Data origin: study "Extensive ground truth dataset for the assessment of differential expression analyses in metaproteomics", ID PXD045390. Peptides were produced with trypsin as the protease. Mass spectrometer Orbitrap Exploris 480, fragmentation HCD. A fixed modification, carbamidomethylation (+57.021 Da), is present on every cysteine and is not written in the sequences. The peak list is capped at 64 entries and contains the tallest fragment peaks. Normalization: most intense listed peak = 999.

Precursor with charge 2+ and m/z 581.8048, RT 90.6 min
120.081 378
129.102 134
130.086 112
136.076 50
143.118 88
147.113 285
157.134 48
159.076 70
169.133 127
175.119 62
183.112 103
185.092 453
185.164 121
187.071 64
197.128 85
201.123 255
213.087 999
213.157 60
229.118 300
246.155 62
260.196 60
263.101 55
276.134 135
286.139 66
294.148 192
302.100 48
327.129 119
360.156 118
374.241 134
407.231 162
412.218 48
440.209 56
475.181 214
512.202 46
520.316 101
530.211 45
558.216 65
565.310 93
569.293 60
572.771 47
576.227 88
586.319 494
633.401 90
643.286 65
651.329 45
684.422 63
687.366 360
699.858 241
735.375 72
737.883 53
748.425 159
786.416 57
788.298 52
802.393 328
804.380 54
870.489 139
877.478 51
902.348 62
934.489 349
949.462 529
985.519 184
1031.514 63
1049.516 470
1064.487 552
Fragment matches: 147.113 (y(1) +K); 294.148 (y(2) +M[+15.9949]); 407.231 (y(3) +I); 520.316 (y(4) +L); 633.401 (y(5) +L); 748.425 (y(6) +D); 934.489 (y(8) +GE); 1049.516 (y(9) +D); 229.118 (b(2) +ID); 286.139 (b(3) +G); 530.211 (b(5) +ED); 643.286 (b(6) +L); 129.102 (y(1)-H2O); 130.086 (y(1)-NH3); 870.489 (y(8)-CH4SO); 985.519 (y(9)-CH4SO); 1031.514 (y(9)-H2O); 512.202 (b(5)-H2O); 201.123 (a(2)); 302.100 (int(DGE))
Leading candidate: IDGEDLLIM[+15.9949]K (0.99)
Elemental formula: C50H87N11O18S
Mass error: -0.1 ppm
Intensity explained: 32%
Bonds covered: 9 of 9
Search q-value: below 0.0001
Observed mass: 1161.595 Da